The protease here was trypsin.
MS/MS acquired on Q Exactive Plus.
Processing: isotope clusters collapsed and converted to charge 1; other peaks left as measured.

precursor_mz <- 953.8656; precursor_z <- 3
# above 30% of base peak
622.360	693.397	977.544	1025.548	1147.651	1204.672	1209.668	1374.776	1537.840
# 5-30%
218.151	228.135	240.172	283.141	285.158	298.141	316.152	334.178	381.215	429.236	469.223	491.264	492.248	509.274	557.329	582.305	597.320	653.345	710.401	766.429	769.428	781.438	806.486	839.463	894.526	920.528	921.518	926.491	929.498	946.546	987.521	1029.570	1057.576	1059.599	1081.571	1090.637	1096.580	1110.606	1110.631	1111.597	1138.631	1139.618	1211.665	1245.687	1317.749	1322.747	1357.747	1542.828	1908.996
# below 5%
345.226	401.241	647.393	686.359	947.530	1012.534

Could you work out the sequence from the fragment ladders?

With a charge of 3+, the precursor at m/z 953.8656 amounts to 2858.575 Da as a neutral molecule.

y ladder, read from the C-terminal end, beginning with water plus a proton (19.018):
y2 218.151: +199.133 = a gap that could be A + K
y3 381.215: +163.064 = Y
y4 509.274: +128.059 = Q
y5 622.360: +113.086 = L/I
y6 693.397: +71.037 = A
y7 806.486: +113.089 = L/I
y8 920.528: +114.042 = N
y9 977.544: +57.016 = G
y10 1090.637: +113.093 = L/I
y11 1147.651: +57.014 = G
y12 1204.672: +57.021 = G
y13 1317.749: +113.077 = L/I
y14 1374.776: +57.027 = G
y15 1537.840: +163.064 = Y
Delta (MH+ - last y): 1321.74 = a stretch of undetermined residues

The b series is read from the N-terminus and starts from a proton (1.007):
b ion 316.152: +315.145 = a stretch of undetermined residues
b ion 429.236: +113.084 = L/I
b ion 557.329: +128.093 = K
b ion 839.463: +282.134 = a stretch of undetermined residues
b ion 1025.548: +186.085 = W
b ion 1138.631: +113.083 = L/I
b ion 1209.668: +71.037 = A
b ion 1322.747: +113.079 = L/I
b ion 1542.828: +220.081 = a gap that could be G + Y

Together the steps give [315.145 Da]LK[282.134 Da]WLALYGLGGLGNLALQY[199.133 Da], with each open stretch written as its mass. Any L could be I.

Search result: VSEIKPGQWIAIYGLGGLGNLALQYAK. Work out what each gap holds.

- VSE: calculated 315.143, observed 315.145
- PGQ: calculated 282.133, observed 282.134
- AK: calculated 199.132, observed 199.133
The peptide's calculated mass is 2858.569 Da.

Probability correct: 99%
Peak labels:
218.151  y2
381.215  y3
509.274  y4
622.360  y5
693.397  y6
806.486  y7
920.528  y8
977.544  y9
1090.637  y10
1147.651  y11
1204.672  y12
1317.749  y13
1374.776  y14
1537.840  y15
769.428  y15++
316.152  b3
429.236  b4
557.329  b5
839.463  b8
1025.548  b9
1138.631  b10
1209.668  b11
1322.747  b12
1542.828  b14
491.264  y4-H2O
492.248  y4-NH3
1357.747  y14-NH3
298.141  b3-H2O
1110.606  b22-H2O++
401.241  a4
1110.631  a10
228.135  internal-NL
283.141  internal-PGQ
285.158  internal-LGN
334.178  internal-IYG
469.223  internal-PGQW
582.305  internal-PGQWI
653.345  internal-PGQWIA